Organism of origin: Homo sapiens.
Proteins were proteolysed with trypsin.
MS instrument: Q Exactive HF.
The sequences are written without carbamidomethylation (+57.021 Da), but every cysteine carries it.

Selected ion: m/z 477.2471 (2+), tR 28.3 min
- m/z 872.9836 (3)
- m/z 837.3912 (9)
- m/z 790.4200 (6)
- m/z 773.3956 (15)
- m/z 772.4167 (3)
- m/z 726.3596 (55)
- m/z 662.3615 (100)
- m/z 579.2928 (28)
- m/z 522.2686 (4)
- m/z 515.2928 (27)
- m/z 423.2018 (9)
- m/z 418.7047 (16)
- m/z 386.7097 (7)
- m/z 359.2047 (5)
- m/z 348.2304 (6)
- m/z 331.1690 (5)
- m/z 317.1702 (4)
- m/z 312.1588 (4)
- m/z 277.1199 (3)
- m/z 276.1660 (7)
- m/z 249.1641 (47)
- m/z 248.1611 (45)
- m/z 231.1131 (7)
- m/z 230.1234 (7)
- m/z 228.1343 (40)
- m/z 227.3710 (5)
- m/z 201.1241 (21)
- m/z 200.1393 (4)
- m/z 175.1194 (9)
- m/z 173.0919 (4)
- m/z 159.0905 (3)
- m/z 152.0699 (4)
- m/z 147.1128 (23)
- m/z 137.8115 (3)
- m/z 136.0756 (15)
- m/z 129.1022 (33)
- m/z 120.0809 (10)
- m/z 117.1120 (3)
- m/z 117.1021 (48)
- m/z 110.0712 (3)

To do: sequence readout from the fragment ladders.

From precursor m/z 477.2471 and charge 2+, the neutral mass comes to 952.480 Da.

y ladder, read from the C-terminal end, beginning with water plus a proton (19.018):
y1 175.1194: +156.1016 = R
y2 276.1660: +101.0466 = T
y3 423.2018: +147.0358 = M(+15.99)
y4 522.2686: +99.0668 = V
y5 579.2928: +57.0242 = G
y6 726.3596: +147.0668 = F
Between the last y ion and the whole peptide (MH+): 227.13 = maybe A + R, or L/I + N, or Q + V; order not shown

The steps fix <gap 227.13>FGVM[Oxidation]TR, where a mass stands for residues that they leave open.

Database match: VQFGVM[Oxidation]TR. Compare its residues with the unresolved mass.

227.13 Da is VQ, whose residues add up to 227.127.
Calculated mass 952.480 Da; observed 952.480 Da.

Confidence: 99%
Peak assignments: 120.08 [imm. F], 175.12 [y1], 200.14 [a2], 228.13 [b2], 276.17 [y2], 359.20 [y3-CH4SO], 418.70 [y7-H2O^2+], 423.20 [y3], 515.29 [y5-CH4SO], 522.27 [y4], 579.29 [y5], 662.36 [y6-CH4SO], 726.36 [y6], 790.42 [y7-CH4SO], 837.39 [y7-NH3]